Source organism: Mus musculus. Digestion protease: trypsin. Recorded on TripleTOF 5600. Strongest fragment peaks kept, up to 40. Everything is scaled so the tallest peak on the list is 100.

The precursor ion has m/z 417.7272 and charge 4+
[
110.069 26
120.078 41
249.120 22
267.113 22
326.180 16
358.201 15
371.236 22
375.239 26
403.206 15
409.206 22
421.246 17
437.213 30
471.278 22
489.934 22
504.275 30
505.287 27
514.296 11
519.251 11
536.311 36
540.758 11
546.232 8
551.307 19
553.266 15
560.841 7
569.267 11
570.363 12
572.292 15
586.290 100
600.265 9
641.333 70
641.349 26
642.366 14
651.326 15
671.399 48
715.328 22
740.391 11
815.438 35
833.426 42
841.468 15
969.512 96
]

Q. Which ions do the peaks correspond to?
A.
375.239 → y3
504.275 → y4
641.333 → y5
740.391 → y6
841.468 → y7
969.512 → y9
489.934 → y13+++
586.290 → b5
569.267 → b5-NH3
110.069 → H immonium

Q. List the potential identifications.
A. SLRNDIGATVHELSR
Est. probability: 0.99